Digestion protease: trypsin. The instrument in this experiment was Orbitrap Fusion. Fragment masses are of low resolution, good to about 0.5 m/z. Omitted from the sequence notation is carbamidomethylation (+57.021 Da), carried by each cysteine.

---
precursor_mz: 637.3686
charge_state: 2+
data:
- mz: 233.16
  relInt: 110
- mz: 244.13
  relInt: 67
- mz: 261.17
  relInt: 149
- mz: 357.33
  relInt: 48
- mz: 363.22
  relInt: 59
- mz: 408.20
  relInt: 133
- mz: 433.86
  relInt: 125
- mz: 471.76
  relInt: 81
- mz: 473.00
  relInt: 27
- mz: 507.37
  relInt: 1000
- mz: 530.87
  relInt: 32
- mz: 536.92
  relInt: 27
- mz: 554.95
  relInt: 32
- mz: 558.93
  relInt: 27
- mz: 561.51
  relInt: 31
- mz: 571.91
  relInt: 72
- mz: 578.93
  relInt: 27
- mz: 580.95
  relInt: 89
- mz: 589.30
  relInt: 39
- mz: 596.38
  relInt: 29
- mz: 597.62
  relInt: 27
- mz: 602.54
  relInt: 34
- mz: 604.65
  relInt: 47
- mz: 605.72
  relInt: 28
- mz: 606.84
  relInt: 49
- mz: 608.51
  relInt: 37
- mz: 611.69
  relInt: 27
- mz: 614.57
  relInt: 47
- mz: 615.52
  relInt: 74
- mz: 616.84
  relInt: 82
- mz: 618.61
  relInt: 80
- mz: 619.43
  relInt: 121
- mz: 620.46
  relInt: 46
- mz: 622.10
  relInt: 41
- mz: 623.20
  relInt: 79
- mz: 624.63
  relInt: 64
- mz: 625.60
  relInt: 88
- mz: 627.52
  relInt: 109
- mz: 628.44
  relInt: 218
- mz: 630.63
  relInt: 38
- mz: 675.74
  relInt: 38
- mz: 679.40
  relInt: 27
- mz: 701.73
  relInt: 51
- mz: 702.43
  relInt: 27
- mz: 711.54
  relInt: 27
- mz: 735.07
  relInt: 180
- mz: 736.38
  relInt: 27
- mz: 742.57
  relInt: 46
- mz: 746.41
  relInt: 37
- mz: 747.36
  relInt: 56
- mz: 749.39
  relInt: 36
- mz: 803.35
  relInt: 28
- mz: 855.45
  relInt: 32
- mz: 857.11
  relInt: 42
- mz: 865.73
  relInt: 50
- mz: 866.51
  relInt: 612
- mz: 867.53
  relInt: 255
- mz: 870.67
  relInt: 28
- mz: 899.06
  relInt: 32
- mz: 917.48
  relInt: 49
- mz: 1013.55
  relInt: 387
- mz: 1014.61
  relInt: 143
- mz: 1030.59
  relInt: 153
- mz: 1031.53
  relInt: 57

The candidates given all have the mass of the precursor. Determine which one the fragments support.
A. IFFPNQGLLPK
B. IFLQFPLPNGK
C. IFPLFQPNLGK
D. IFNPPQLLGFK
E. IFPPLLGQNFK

Best fit: A

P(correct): 99%
Labelled peaks: {"y2": 244.13, "y3": 357.33, "y8": 866.51, "y8++": 433.86, "y9": 1013.55, "y9++": 507.37, "y10++": 580.95, "b2": 261.17, "b3": 408.20, "b5": 619.43, "b6": 747.36, "b8": 917.48, "b9": 1030.59, "a2": 233.16, "prec-H2O++": 628.44, "b5 isotope": 620.46, "y8 isotope": 867.53, "y9 isotope": 1014.61, "b9 isotope": 1031.53}